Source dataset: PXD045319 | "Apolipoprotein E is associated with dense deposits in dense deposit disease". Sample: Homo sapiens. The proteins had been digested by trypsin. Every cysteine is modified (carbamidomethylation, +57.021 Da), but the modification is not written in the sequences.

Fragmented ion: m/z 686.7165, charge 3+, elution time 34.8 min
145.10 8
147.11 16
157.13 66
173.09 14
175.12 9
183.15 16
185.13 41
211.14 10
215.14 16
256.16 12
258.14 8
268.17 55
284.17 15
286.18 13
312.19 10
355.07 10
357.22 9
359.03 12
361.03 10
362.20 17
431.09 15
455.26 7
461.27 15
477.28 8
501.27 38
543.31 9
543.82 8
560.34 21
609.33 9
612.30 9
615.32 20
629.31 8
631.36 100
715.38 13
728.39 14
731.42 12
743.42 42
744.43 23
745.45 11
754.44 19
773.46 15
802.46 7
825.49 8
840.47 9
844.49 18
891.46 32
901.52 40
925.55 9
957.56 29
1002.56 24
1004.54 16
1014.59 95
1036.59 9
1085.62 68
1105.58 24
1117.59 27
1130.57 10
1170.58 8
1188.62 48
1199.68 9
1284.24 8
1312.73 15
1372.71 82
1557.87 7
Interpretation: RISNSGKPLTIYVQPEQK [0.99]
Modifications: none; Monoisotopic mass: 2057.1269 Da; Explained intensity: 19%; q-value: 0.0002; Protein match: Glutamyl aminopeptidase (ENPEP, Q07075); Protein positions: 299-316; Species: Homo sapiens; Stretches of unproven order: R1-G6, V13-Q14, P15-Q17
Peak labels:
147.11,y1
258.14,y2-NH3
477.28,b9++
501.27,y4
612.30,y5-NH3
615.32,b6
728.39,y6
743.42,b7
840.47,b8
891.46,y7
1004.54,y8
1036.59,b10-H2O
1105.58,y9
1312.73,b12-H2O
1557.87,b14
Probable co-eluting peptide: AIADTGANVVVTGGK, charge 2, m/z 686.88; its peaks: b2 185.13, b3 256.16, y4 362.20, y5 461.27, y6 560.34, y8 773.46, y9 844.49, y11 1002.56, y12 1117.59, y13 1188.62